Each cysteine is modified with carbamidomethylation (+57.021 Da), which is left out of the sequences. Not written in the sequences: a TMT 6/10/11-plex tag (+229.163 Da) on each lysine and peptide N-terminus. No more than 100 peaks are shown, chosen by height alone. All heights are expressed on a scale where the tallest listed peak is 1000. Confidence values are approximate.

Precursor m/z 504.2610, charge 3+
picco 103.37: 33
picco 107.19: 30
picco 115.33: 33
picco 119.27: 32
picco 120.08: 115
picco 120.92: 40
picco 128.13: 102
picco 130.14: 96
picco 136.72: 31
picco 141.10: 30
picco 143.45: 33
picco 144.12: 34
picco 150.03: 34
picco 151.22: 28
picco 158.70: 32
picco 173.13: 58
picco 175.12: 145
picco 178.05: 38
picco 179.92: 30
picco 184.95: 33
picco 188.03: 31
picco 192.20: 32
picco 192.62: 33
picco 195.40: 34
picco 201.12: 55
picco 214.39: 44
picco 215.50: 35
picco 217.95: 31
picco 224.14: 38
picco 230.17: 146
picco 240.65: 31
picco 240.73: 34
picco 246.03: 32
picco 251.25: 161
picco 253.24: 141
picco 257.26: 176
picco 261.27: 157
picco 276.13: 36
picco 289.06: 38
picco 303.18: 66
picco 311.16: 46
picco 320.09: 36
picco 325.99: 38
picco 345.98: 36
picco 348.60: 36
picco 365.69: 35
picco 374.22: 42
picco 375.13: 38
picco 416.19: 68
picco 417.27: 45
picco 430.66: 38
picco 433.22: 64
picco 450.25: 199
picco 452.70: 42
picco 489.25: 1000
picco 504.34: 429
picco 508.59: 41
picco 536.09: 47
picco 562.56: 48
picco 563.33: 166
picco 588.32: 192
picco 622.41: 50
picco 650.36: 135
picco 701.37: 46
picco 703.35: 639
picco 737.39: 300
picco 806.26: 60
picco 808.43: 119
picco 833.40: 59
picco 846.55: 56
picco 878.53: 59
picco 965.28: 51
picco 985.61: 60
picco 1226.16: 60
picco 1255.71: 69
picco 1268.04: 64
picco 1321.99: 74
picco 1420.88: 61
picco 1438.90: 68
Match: GSDVDASSLFQR
Assignment confidence: confident
Calculated monoisotopic mass: 1509.7626 Da | Error: -1.0 ppm | Matched intensity: 52% | Cleavages seen: 10 of 11 | Residues whose order the peaks leave open: G1-S2
Interpreted peaks:
- 120.08: immonium F
- 128.13: reporter
- 130.14: reporter
- 173.13: int(SL-CO)
- 175.12: y1
- 201.12: int(SL)
- 230.17: whole tag
- 276.13: int(FQ)
- 303.18: y2
- 374.22: b2
- 433.22: y3-NH3
- 450.25: y3
- 489.25: b3
- 563.33: y4
- 588.32: b4
- 650.36: y5
- 703.35: b5
- 737.39: y6
- 808.43: y7

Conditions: The material is from Mytilus galloprovincialis. Experimental condition: run type: fraction series; material: gills; mixed conditions: control, solvent control (acetone) and TDCPP 10 µg/L at 7 and 28 days; extract: high pH reversed-phase peptide fraction; fraction: fraction 3. The peptides result from digestion with trypsin. Instrument | LTQ Orbitrap Elite.